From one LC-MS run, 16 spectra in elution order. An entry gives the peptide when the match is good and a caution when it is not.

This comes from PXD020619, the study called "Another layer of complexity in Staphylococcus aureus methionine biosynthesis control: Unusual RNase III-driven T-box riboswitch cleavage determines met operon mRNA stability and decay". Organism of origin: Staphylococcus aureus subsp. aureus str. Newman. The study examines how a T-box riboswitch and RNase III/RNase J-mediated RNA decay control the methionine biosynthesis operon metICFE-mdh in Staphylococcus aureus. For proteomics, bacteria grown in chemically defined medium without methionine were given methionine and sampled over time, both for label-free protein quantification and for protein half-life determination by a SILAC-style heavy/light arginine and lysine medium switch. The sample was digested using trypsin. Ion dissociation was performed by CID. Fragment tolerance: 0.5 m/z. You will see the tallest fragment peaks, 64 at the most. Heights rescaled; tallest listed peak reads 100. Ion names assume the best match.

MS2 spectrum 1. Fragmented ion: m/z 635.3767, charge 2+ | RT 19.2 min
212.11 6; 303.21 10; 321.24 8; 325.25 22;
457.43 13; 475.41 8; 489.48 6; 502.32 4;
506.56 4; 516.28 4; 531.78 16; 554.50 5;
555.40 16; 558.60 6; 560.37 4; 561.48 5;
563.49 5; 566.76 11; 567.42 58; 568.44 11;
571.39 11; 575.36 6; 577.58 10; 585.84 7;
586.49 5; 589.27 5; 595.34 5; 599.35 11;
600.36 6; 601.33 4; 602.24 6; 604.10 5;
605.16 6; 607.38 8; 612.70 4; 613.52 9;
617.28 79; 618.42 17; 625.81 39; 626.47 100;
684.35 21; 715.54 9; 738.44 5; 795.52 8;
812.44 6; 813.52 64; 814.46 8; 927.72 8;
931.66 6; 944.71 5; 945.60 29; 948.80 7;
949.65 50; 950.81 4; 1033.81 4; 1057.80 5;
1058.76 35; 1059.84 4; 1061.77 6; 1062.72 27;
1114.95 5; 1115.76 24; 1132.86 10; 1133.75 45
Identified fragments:
ion	m/z
precursor-H2O(2+)	626.47
y_7	813.52
y_10(2+)	567.42
y_8	949.65
y_10	1133.75
b_9	1058.76
b_8	945.60
y_9	1062.72
b_10	1115.76
y_3	325.25
y_6	684.35
y_9(2+)	531.78
y_5	555.40
b_4	457.43
b_3-H2O	303.21
b_6	715.54
b_3	321.24
y_7 13C	814.46
y_7-H2O	795.52
b_8-H2O	927.72
y_8(2+)	475.41
y_2	212.11
y_8-H2O	931.66
b_5	586.49
b_9 13C	1059.84
y_8 13C	950.81
Candidates:
1) K[Label:13C(6)15N(2)]AIK[Label:13C(6)15N(2)]EETELGK[Label:13C(6)15N(2)]: 99%

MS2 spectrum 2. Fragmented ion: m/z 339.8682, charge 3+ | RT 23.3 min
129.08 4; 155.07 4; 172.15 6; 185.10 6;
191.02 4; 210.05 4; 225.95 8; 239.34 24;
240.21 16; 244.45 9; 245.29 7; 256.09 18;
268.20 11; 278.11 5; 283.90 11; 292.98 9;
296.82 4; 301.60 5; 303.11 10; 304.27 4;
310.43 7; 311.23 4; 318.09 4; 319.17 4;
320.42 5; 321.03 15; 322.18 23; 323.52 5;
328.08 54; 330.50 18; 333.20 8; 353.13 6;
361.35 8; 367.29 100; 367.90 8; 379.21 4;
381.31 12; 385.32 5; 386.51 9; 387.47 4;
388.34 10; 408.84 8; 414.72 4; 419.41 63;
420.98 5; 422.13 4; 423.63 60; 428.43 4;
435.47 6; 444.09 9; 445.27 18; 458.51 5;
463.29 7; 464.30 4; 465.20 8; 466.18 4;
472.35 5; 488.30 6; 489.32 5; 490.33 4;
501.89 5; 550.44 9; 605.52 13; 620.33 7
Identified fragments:
ion	m/z
y_7(2+)	423.63
y_4(2+)	256.09
y_8(3+)	321.03
y_3	381.31
y_2	268.20
y_6(2+)	388.34
b_2	172.15
b_4	379.21
Candidates:
1) GNAK[Label:13C(6)15N(2)]EELLK[Label:13C(6)15N(2)]: 99%

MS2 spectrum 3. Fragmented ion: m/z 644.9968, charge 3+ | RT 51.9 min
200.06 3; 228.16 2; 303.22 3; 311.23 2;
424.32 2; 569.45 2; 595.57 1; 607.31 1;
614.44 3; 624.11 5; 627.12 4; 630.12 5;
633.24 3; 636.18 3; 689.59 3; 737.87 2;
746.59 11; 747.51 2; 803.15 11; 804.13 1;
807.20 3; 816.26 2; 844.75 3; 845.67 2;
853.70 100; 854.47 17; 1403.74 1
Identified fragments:
ion	m/z
y_14(2+)	853.70
y_13(2+)	803.15
y_12(2+)	746.59
y_2	303.22
y_11(2+)	689.59
a_2	200.06
b_2	228.16
Candidates:
1) [Carbamidomethyl]-GITINTSHIEYQTDKR: 35%

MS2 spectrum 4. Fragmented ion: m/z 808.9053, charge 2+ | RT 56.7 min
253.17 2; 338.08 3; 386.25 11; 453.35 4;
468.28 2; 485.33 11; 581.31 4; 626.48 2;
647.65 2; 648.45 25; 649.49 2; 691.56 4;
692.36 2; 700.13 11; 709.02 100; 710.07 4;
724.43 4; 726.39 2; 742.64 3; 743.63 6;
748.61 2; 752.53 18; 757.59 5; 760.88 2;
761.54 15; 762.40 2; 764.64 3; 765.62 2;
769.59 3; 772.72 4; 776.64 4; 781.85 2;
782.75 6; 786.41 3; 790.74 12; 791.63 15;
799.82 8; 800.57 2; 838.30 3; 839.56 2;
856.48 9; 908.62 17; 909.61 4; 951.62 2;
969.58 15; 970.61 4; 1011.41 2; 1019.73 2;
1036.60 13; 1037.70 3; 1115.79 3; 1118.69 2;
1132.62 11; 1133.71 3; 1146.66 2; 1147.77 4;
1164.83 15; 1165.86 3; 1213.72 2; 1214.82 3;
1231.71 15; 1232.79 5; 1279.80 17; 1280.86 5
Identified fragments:
ion	m/z
y_11(2+)	709.02
y_5	648.45
y_12(2+)	752.53
y_7	908.62
y_10	1279.80
b_8	969.58
b_10	1231.71
y_9	1164.83
y_6	761.54
y_8	1036.60
y_3	386.25
y_4	485.33
b_9	1132.62
y_11-H2O(2+)	700.13
b_7	856.48
precursor-H2O(2+)	799.82
b_10 13C	1232.79
y_10 13C	1280.86
b_8 13C	970.61
y_7 13C	909.61
y_9-NH3	1147.77
b_4	453.35
b_5	581.31
b_9 13C	1133.71
y_8 13C	1037.70
y_9 13C	1165.86
b_10-NH3	1214.82
y_9-H2O	1146.66
y_6 13C	762.40
b_8-H2O	951.62
b_7-NH3	839.56
y_4-NH3	468.28
y_5 13C	649.49
b_10-H2O	1213.72
Candidates:
1) LSHDQQFLYVSNR[Label:13C(6)15N(4)]: 99%

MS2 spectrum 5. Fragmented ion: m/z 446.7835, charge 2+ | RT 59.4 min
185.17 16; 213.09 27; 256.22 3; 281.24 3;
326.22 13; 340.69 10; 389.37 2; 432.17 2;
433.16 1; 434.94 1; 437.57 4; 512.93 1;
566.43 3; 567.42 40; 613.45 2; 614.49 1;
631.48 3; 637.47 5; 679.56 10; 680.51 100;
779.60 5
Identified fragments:
ion	m/z
y_6	680.51
y_5	567.42
b_2	213.09
a_2	185.17
b_3	326.22
y_6(2+)	340.69
b_6	637.47
y_7	779.60
y_2	256.22
Candidates:
1) IVLPVDTK[Label:13C(6)15N(2)]: 99%

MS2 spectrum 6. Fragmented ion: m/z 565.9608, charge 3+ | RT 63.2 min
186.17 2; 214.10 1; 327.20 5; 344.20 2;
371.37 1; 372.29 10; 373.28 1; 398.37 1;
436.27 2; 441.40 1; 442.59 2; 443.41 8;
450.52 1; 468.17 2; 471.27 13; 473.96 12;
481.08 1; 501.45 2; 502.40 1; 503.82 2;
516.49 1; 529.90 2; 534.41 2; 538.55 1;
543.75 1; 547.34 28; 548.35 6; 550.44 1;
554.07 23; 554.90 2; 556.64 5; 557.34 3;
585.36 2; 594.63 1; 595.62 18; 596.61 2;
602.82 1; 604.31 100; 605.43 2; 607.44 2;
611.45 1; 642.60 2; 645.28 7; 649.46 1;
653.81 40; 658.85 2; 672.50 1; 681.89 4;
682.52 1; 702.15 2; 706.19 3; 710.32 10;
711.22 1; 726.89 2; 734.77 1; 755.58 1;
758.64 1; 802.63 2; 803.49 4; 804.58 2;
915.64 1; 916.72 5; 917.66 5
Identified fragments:
ion	m/z
y_10(2+)	604.31
y_11(2+)	653.81
y_9(2+)	547.34
b_4-H2O	471.27
y_12(3+)	473.96
y_12(2+)	710.32
b_3-H2O	372.29
y_8(2+)	503.82
b_5-H2O	585.36
b_3-H2O 13C	373.28
Candidates:
1) EFLVNSQDEEIAK[Label:13C(6)15N(2)]R[Label:13C(6)15N(4)]: 90%

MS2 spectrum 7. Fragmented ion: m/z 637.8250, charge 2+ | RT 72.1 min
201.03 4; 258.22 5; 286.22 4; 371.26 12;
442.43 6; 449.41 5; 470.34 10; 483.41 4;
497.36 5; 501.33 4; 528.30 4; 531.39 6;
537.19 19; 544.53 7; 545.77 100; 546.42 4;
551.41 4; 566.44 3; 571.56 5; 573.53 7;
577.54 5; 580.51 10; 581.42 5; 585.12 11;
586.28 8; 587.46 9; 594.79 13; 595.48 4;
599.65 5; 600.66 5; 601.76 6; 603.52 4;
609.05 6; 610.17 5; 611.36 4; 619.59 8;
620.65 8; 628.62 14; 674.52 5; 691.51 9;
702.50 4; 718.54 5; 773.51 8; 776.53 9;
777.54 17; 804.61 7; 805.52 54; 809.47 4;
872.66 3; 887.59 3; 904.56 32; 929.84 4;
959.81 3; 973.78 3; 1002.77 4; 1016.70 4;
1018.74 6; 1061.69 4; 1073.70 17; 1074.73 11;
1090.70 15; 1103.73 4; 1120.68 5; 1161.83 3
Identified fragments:
ion	m/z
y_8(2+)	545.77
y_6	805.52
y_7	904.56
y_8-NH3	1073.70
y_8	1090.70
b_3	371.26
y_8-NH3 13C	1074.73
b_4	470.34
y_5	691.51
a_4	442.43
b_9	1120.68
y_3	449.41
y_4	577.54
b_9-NH3	1103.73
y_2	286.22
b_7-NH3	809.47
y_7-NH3	887.59
b_5-H2O	566.44
Candidates:
1) LAWVNNQYMK[Label:13C(6)15N(2)]: 99%

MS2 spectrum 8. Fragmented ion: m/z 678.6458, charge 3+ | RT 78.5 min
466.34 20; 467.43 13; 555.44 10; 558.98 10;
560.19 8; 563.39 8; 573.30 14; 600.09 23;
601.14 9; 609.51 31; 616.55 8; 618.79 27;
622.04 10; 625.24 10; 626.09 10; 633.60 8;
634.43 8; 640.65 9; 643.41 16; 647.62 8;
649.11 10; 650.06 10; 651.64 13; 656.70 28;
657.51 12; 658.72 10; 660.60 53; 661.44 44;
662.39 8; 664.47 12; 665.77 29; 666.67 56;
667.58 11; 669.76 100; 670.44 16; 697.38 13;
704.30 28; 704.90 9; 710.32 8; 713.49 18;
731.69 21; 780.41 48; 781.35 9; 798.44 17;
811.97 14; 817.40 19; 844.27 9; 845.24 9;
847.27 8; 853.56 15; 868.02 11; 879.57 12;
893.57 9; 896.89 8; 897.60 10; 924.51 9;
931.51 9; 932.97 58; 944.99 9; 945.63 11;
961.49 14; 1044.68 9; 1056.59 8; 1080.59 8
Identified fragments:
ion	m/z
y_11(2+)	669.76
b_10(2+)	609.51
b_11(2+)	665.77
y_6	704.30
y_10(2+)	618.79
y_7	817.40
b_7	798.44
b_14(2+)	853.56
y_5	573.30
b_8	961.49
b_6	697.38
b_15(2+)	896.89
Candidates:
1) HTTDELTYQQLMDESSK[Label:13C(6)15N(2)]: 99%

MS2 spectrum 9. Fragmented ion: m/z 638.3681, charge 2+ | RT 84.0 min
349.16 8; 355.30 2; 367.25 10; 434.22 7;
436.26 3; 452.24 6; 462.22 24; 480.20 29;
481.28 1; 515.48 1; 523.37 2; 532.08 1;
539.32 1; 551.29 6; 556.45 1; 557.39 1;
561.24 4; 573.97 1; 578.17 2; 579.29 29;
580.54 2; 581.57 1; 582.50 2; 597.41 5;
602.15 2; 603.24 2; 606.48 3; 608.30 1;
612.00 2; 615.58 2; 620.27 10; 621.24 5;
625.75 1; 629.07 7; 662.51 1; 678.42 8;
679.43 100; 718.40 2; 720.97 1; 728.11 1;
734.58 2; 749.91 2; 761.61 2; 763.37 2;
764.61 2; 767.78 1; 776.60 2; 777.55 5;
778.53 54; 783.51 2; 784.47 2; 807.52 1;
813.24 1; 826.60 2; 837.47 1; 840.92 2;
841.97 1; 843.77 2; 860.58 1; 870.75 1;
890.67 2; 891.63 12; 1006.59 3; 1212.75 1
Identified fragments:
ion	m/z
y_6	679.43
y_7	778.53
b_5-H2O	480.20
b_6-H2O	579.29
y_8	891.63
b_4-H2O	367.25
y_4-NH3	452.24
b_6	597.41
b_5-H2O 13C	481.28
Candidates:
1) EPGTIVPLNGLR[Label:13C(6)15N(4)]: 99%

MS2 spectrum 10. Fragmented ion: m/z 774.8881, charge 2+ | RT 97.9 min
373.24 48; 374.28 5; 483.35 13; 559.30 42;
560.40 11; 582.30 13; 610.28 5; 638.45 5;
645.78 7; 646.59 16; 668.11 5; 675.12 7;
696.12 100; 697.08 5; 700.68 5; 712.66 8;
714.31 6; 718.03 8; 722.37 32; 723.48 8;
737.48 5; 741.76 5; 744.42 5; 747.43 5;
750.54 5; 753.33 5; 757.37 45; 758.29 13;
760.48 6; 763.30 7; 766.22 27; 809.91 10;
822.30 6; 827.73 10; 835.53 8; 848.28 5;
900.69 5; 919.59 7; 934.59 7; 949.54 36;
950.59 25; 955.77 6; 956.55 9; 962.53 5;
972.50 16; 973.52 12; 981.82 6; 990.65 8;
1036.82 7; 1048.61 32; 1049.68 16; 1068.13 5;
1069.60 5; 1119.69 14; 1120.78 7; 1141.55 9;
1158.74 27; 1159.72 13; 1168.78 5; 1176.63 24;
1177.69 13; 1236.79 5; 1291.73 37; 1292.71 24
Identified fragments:
ion	m/z
y_12(2+)	696.12
y_3 or b_4	373.24
y_4	559.30
y_11	1291.73
y_7	949.54
y_8	1048.61
y_5	722.37
precursor-H2O(2+)	766.22
y_10-H2O or b_11-H2O	1158.74
y_7 13C	950.59
y_10 or b_11	1176.63
y_11 13C	1292.71
y_11(2+)	646.59
b_10-H2O	972.50
y_8 13C	1049.68
y_9	1119.69
b_7-H2O	582.30
b_6-H2O	483.35
b_10	990.65
y_5 13C	723.48
y_6	835.53
y_9 13C	1120.78
b_8	714.31
a_10	962.53
Candidates:
1) GTVN[Deamidated]GAVNLYWPEK: 30%
2) GTVNGAVN[Deamidated]LYWPEK: 5%

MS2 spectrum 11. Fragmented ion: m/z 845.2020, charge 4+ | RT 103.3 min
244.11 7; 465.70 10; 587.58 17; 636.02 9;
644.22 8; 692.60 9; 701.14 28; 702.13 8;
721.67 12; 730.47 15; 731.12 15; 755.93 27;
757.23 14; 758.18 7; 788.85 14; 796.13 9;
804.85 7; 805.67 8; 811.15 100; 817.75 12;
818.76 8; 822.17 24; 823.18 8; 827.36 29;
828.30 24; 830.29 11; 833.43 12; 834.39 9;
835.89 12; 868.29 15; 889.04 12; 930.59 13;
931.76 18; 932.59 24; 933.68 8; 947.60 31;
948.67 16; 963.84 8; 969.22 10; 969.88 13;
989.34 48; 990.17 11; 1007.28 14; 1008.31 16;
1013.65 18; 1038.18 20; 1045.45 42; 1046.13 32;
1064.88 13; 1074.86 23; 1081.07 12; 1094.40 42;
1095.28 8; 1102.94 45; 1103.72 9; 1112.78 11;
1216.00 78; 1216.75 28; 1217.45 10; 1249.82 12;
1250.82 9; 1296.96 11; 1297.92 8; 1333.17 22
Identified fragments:
ion	m/z
y_23(3+)	811.15
y_23(2+)	1216.00
y_18(2+)	989.34
y_21(2+)	1102.94
y_19(2+) or b_29(3+)	1045.45
b_8	947.60
b_13(2+)	701.14
b_21(3+)	755.93
b_15(2+)	822.17
y_17(2+)	932.59
b_25(2+)	1333.17
y_29(3+)	1038.18
y_9	1013.65
b_10(2+)	587.58
b_19(2+)	1008.31
b_8 13C	948.67
y_16(2+)	868.29
b_22(3+)	788.85
b_20(2+)	1064.88
b_7	833.43
y_11	1249.82
b_25(3+)	889.04
y_10	1112.78
y_11 13C	1250.82
y_23-H2O(3+)	804.85
y_2	244.11
Candidates:
1) HQKPTQLNPEGGILETEAAIHVSNVQLLDPK at M+1: 80%

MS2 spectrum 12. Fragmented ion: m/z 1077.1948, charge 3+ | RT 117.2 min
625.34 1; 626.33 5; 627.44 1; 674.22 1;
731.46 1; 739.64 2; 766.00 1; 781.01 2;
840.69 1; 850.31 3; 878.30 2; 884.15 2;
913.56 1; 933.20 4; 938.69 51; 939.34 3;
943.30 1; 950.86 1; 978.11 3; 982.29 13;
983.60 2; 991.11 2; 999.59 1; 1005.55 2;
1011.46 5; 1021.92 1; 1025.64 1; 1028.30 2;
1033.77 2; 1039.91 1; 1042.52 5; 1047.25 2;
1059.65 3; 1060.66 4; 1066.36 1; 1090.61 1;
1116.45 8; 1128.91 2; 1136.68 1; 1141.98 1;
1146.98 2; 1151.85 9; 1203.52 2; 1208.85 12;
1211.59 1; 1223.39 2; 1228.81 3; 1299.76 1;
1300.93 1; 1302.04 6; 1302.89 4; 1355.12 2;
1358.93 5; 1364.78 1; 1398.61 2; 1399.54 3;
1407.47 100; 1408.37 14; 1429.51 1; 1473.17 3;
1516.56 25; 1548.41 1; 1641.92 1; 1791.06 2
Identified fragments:
ion	m/z
y_24(2+)	1407.47
y_24(3+) or b_16(2+)	938.69
y_26(2+)	1516.56
y_25(3+) or b_9-NH3	982.29
y_21(2+)	1208.85
y_20(2+)	1151.85
y_19(2+)	1116.45
y_23(2+)	1358.93
y_6	626.33
y_18(2+)	1042.52
y_17(2+)	978.11
y_25(2+)	1473.17
y_15(2+)	850.31
y_18-H2O(2+)	1033.77
y_7	739.64
y_6 13C	627.44
Candidates:
1) VVSMPNWNAFEQQSEEYK[Label:13C(6)15N(2)]ESVIPSSVTK[Label:13C(6)15N(2)]: 99%

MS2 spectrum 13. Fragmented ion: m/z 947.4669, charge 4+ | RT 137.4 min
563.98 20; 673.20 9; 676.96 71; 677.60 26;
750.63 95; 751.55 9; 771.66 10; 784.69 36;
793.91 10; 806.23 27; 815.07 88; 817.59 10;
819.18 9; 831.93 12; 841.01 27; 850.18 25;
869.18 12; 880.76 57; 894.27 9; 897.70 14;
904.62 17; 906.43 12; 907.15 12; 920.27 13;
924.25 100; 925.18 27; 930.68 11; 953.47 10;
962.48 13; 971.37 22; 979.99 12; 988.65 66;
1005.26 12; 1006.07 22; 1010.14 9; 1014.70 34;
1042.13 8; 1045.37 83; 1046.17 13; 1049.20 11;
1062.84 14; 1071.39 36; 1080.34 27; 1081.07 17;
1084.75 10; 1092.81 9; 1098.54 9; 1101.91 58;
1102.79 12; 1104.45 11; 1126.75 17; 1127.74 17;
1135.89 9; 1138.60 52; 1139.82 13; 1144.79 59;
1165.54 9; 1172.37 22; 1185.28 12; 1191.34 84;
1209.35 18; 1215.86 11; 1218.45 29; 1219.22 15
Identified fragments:
ion	m/z
y_16(2+)	924.25
y_13(2+)	750.63
y_14(2+)	815.07
y_32(3+)	1191.34
y_18(2+)	1045.37
y_12(2+)	676.96
y_17(2+)	988.65
b_21(2+)	1144.79
y_19(2+)	1101.91
y_30(3+)	1138.60
b_19(2+)	1014.70
b_16(2+)	850.18
y_10	1126.75
b_17(2+)	906.43
y_8	930.68
y_21(2+)	1215.86
y_7	817.59
Candidates:
1) DTGTGDTLC[Carbamidomethyl]GEK[Label:13C(6)15N(2)]NDIILESMEFPEPVIHLSVEPK[Label:13C(6)15N(2)]: 99%

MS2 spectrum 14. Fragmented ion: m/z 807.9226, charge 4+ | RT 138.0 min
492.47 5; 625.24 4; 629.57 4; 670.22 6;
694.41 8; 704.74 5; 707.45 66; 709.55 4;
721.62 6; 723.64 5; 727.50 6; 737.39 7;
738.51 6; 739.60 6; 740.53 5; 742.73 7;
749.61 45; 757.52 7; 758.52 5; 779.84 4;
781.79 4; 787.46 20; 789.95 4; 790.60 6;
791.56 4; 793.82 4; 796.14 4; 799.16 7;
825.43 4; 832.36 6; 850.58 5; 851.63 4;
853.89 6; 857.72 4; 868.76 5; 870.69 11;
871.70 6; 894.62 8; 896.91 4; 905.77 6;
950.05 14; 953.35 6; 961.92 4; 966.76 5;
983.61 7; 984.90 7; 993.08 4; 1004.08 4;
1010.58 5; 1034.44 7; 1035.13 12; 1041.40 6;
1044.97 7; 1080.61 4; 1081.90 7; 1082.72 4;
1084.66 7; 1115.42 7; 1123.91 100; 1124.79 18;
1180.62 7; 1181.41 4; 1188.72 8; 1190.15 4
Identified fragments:
ion	m/z
y_19(2+)	1123.91
y_19(3+)	749.61
y_20(3+)	787.46
b_8	870.69
b_9	983.61
b_7	757.52
y_6	737.39
b_8 13C	871.70
y_7	850.58
b_7 13C	758.52
b_10	1080.61
Candidates:
1) QADVIMVLLPDEIQGDVYK[Label:13C(6)15N(2)]NEIEPNLEK[Label:13C(6)15N(2)]: 90%

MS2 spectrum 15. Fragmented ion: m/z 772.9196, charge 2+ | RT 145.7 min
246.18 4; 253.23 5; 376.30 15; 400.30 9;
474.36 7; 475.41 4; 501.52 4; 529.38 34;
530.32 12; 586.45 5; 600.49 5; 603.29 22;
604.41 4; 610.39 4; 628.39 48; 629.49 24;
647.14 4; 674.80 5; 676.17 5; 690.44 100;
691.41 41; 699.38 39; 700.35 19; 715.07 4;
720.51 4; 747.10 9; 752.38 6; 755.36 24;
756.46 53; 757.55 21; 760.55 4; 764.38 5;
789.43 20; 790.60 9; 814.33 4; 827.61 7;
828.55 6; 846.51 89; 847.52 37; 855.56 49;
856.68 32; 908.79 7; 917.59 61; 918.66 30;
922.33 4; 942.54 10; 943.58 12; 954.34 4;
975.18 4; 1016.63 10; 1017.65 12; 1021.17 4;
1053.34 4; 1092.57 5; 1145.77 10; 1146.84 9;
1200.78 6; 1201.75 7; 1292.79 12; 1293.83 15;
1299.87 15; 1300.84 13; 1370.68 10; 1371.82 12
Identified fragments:
ion	m/z
y_6	690.44
y_8	846.51
y_9	917.59
b_7	756.46
b_8	855.56
b_5	628.39
y_6 13C	691.41
b_6	699.38
y_8 13C	847.52
b_4	529.38
b_8 13C	856.68
y_9 13C	918.66
b_5 13C	629.49
y_5	603.29
b_7 13C	757.55
y_7	789.43
b_6 13C	700.35
b_12	1299.87
b_12 13C	1300.84
b_4 13C	530.32
y_12	1292.79
b_9	942.54
y_10	1016.63
y_11	1145.77
b_13	1370.68
y_7 13C	790.60
y_11 13C	1146.84
b_3	400.30
y_4	474.36
a_8	827.61
b_11	1200.78
b_2	253.23
y_5-NH3	586.45
a_5	600.49
y_5 13C	604.41
y_2	246.18
y_12(2+)	647.14
b_5-H2O	610.39
a_4	501.52
Candidates:
1) [Delta:H(2)C(2)]-ILFEVAGVSEEVAR: 90%

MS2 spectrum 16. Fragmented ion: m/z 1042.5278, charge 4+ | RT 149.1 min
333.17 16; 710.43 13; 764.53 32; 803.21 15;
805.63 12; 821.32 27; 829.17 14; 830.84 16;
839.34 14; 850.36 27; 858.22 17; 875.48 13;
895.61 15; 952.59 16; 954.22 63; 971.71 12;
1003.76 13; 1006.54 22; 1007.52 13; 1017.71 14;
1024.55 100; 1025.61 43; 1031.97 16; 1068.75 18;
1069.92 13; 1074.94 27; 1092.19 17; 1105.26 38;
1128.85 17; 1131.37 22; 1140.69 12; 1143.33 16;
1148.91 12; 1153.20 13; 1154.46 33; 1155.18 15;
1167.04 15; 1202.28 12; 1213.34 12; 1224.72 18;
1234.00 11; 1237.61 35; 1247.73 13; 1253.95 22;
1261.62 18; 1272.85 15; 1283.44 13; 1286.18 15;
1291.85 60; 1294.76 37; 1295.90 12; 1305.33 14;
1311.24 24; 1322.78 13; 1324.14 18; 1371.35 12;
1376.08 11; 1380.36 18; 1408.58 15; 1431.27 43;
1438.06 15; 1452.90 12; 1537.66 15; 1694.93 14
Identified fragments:
ion	m/z
y_18(2+)	954.22
y_23(2+)	1237.61
y_6	764.53
b_19(2+)	1074.94
b_7-H2O	821.32
b_20(2+)	1131.37
y_35(3+)	1253.95
y_8	1006.54
b_25(2+)	1324.14
y_34(3+)	1224.72
b_26(2+)	1380.36
b_8	952.59
b_21(2+)	1167.04
b_24-H2O(2+)	1286.18
y_12	1408.58
b_7	839.34
b_15	1694.93
y_7-H2O	875.48
y_8 13C	1007.52
b_11-H2O or y_35-H2O(3+)	1247.73
y_32(3+)	1148.91
b_26-H2O(2+)	1371.35
b_22(2+)	1202.28
Candidates:
1) [Carbamidomethyl]-THLSDLDIANQSTLQPIKDIAASVGISEDALEPYGHYK: 30%